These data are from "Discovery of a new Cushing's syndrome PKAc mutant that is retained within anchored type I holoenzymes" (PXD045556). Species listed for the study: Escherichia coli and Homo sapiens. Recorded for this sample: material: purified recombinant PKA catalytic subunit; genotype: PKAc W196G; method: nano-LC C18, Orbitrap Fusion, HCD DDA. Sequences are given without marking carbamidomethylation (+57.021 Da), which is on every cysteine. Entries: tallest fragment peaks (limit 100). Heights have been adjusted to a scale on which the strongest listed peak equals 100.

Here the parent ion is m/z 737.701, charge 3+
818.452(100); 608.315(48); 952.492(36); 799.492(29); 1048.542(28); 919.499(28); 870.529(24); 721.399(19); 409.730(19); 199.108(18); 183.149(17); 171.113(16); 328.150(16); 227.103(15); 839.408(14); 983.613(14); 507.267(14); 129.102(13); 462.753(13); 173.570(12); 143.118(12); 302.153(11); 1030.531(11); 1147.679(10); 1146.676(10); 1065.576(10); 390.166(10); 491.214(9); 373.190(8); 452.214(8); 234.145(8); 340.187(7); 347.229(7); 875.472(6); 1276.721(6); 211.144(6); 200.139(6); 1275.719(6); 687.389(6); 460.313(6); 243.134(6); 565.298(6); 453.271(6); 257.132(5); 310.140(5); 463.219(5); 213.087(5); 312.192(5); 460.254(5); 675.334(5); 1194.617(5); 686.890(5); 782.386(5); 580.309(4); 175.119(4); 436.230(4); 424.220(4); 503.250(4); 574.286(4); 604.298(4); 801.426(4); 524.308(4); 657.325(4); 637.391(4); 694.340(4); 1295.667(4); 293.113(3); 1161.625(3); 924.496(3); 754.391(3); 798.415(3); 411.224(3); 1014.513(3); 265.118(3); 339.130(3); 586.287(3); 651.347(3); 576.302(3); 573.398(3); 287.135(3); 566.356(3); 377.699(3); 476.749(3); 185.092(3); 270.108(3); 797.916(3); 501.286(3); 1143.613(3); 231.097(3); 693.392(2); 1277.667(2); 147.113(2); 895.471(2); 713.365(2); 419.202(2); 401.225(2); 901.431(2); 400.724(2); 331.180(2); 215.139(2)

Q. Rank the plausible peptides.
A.
1. GLMAKPDGS(ph)IIETPITANFR, very high

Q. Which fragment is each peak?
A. a2 143.118, b2 171.113, y1 175.119, PI-CO internal 183.149, PD-CO internal 185.092, TP internal 199.108, AK internal 200.139, PI internal 211.144, PD internal 213.087, IT internal 215.139, ET internal 231.097, IE internal 243.134, PDG internal 270.108, TAN internal 287.135, b3 302.153, ETP-H2O internal 310.140, TPI internal 312.192, ETP internal 328.150, MAK internal 331.180, b4 373.190, y7-H2O++ 400.724, y7-H2O++ 13C 401.225, y7++ 409.730, y3-NH3 419.202, y3 436.230, y8++ 460.254, b10-H3PO4++ 476.749, b5 501.286, y4 507.267, y5 608.315, b7 713.365, y6 721.399, y7-NH3 801.426, y7 818.452, b9-H3PO4 839.408, y8 919.499, b10-H3PO4 952.492, y9-H2O 1030.531, y9 1048.542, b11-H3PO4 1065.576, y10-H2O 1143.613, y10 1161.625, b12-H3PO4 1194.617, b13-H3PO4 1295.667

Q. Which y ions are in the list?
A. y1, y3, y4, y5, y6, y7, y8, y9 and y10.

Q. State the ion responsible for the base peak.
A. At m/z 818.452: y7, corresponding to the last 7 residues (PITANFR), charge 1+.

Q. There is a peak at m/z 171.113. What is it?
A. It is b2 at m/z 171.113: the first 2 residues (GL), charge 1+.

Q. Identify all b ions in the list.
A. b2, b3, b4, b5 and b7.